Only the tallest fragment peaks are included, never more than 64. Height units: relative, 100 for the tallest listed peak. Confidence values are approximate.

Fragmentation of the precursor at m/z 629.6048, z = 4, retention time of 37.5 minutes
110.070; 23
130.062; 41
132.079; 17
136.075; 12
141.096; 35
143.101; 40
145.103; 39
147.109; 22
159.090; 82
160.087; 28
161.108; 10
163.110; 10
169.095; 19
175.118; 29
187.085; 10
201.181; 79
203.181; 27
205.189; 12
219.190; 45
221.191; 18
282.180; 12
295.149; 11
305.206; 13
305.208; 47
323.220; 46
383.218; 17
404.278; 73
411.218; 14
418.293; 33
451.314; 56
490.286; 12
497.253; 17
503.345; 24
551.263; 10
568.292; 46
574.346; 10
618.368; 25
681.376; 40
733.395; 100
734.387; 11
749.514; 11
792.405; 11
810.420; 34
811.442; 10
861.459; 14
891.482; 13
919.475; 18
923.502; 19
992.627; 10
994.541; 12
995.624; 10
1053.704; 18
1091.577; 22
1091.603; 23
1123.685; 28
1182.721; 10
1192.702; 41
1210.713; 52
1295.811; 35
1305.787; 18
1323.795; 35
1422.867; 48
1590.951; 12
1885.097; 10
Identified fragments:
ion	m/z
imm(W)	159.09
tag ion	305.21
b1	404.28
y1	451.31
b2	503.35
b3	618.37
b4	733.40
a5	891.48
b5	919.48
y4	1053.70
Putative peptide: (itraq8)-VVDDWANDGWGLK(itraq8)K(itraq8), 99%
Elemental formula: C94[13C]21H179N28[15N]3O31
Cleavages seen: 7 of 13
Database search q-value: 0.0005
Source protein: Calnexin (Canx, P35564)
Organism: Mus musculus
Stretches of unproven order: A6-W10, G11-K13

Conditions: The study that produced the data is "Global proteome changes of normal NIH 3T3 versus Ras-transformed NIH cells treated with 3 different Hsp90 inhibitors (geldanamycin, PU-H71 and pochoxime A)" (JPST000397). Species sampled: Mus musculus. Digest: trypsin. Source instrument: TripleTOF 5600.